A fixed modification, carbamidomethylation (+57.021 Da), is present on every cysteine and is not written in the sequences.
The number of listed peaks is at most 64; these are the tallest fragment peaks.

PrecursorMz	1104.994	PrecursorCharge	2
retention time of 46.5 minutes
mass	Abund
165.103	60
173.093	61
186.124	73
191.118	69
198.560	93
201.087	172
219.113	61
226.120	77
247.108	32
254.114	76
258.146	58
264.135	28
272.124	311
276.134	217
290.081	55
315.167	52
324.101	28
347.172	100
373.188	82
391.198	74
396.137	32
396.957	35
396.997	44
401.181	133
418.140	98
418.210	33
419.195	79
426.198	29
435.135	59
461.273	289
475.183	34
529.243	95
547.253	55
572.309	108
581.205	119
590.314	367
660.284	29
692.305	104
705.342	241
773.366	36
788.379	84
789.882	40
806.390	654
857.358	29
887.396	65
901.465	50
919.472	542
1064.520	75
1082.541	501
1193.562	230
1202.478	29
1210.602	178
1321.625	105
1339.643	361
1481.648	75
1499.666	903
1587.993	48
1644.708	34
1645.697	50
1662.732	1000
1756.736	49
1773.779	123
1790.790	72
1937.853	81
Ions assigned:
mz,ion
461.273,y(4)
590.314,y(5) +E
705.342,y(6) +D
806.390,y(7) +T
919.472,y(8) +L
1082.541,y(9) +Y
1210.602,y(10) +Q
1339.643,y(11) +E
1499.666,y(12) +C
1662.732,y(13) +Y
1790.790,y(14) +Q
1937.853,y(15) +F
201.087,b(2) +EA
272.124,b(3) +A
419.195,b(4) +F
547.253,b(5) +Q
258.146,y(2)-H2O
572.309,y(5)-H2O
788.379,y(7)-H2O
901.465,y(8)-H2O
1064.520,y(9)-H2O
1193.562,y(10)-NH3
1321.625,y(11)-H2O
1481.648,y(12)-H2O
1644.708,y(13)-H2O
1645.697,y(13)-NH3
1773.779,y(14)-NH3
887.396,y(14)-NH3²⁺
254.114,b(3)-H2O
401.181,b(4)-H2O
529.243,b(5)-H2O
692.305,b(6)-H2O
173.093,a(2)
391.198,a(4)
186.124,int(GK)
191.118,int(AF-CO)
219.113,int(AF)
276.134,int(FQ)
290.081,int(CE)
315.167,int(EGK)
324.101,int(YC)
347.172,int(AFQ)
418.140,int(CEQ)
418.210,int(AAFQ)
581.205,int(QYCE)
Candidate: EAAFQYCEQYLTDEGKEK
Confidence in the match: 0.99
Modifications: only the fixed ones
Molecular formula: C96H141N23O35S
Calculated monoisotopic mass: 2207.9681 Da
Matched intensity: 91%

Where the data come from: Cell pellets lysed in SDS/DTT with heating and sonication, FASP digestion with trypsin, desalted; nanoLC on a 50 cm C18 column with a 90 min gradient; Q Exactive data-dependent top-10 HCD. The sample: organism: Treponema phagedenis; material: cell pellet. The digest was prepared with trypsin. Data acquired on Q Exactive.